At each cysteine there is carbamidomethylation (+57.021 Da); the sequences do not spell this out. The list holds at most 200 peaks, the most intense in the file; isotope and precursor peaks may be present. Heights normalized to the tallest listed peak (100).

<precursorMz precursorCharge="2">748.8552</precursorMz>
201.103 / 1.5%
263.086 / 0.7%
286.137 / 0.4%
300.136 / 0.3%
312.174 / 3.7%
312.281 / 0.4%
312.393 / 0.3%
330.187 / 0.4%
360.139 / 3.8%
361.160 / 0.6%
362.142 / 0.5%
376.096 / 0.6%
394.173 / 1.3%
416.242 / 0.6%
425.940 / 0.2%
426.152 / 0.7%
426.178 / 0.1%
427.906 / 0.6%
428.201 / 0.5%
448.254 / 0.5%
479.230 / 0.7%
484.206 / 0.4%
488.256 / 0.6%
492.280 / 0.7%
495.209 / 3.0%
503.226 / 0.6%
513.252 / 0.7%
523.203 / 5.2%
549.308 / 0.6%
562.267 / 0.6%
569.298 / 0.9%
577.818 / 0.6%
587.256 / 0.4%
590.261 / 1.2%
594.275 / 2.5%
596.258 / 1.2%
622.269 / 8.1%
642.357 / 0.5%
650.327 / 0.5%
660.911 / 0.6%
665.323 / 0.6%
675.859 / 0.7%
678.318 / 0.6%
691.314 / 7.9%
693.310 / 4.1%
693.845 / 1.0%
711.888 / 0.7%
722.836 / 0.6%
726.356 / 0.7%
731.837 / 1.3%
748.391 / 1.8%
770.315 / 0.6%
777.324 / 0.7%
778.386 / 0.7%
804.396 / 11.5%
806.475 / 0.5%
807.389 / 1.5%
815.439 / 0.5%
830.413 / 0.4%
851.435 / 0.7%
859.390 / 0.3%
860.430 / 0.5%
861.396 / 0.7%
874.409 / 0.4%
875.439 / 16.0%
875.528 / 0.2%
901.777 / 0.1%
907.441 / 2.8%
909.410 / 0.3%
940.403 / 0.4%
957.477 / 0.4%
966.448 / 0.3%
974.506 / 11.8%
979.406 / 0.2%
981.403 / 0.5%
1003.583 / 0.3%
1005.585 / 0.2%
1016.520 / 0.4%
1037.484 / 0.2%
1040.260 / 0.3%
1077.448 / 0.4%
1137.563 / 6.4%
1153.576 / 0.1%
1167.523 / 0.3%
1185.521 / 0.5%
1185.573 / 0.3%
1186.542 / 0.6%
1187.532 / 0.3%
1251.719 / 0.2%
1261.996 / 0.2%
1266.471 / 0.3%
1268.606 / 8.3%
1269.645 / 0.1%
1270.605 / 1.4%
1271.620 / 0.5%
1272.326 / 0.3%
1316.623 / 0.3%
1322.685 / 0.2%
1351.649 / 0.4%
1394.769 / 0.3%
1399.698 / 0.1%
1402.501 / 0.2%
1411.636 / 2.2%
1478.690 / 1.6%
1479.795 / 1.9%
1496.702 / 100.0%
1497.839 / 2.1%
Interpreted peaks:
312.174 → y2+
590.261 → y4+
691.314 → y5+
804.396 → y6+
875.439 → y7+
974.506 → y8+
1137.563 → y9+
569.298 → y9++
1268.606 → y10+
360.139 → b3+
523.203 → b4+
622.269 → b5+
693.310 → b6+
907.441 → b8+
1185.521 → b10+
957.477 → y8-NH3+
1167.523 → b10-H2O+
201.103 → a2+
495.209 → a4+
594.275 → a5+
1496.702 → precursor+
263.086 → internal-MM
426.152 → internal-MMY
Shortlist:
1) PMMYVALTYDHR | 99%
Mods: none; Elemental formula: C67H101N17O18S2; Share of listed intensity explained: 80%; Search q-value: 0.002; From protein: Dihydrolipoyllysine-residue succinyltransferase component of 2-oxoglutarate dehydrogenase complex, mitochondrial (Dlst, Q9D2G2); Protein's organism: Mus musculus; Measured neutral mass: 1495.696 Da; Order not shown by the fragments: P1-M2, Y9-D10, H11-R12

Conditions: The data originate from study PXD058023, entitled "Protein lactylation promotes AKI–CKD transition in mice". Source organism: Mus musculus. Conditions of this sample: material: kidney. The proteins underwent trypsin digestion. The mass spectrometer used for acquisition was timsTOF Pro. Charge deconvolution was applied to those fragments whose charge was readable.